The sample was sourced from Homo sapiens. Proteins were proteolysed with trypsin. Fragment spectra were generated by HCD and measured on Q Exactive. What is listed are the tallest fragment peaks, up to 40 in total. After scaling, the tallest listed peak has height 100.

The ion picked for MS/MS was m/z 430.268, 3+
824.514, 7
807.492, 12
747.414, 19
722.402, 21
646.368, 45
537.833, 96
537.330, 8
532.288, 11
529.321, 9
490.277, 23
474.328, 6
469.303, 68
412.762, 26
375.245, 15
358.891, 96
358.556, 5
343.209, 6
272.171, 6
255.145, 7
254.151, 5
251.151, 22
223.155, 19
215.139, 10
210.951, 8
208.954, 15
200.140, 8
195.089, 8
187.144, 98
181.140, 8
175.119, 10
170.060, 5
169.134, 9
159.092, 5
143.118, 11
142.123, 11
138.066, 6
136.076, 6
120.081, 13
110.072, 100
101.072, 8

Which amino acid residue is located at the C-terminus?
R, arginine.

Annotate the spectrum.
181.140 [y1+ +R[Label:13C(6)]], 375.245 [y3+ +PP], 824.514 [y7+], 412.762 [y7++], 469.303 [y8++ +L], 537.833 [y9++ +H], 358.891 [y9+++], 215.139 [b2+ +TI], 807.492 [y7-NH3+], 529.321 [y9-NH3++], 187.144 [a2+], 223.155 [internal IH-CO], 251.151 [internal IH], 110.072 [imm. H]

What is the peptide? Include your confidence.
TIHLSSIR[Label:13C(6)]PPR[Label:13C(6)]
Confidence in the match: confident
Competing matches: none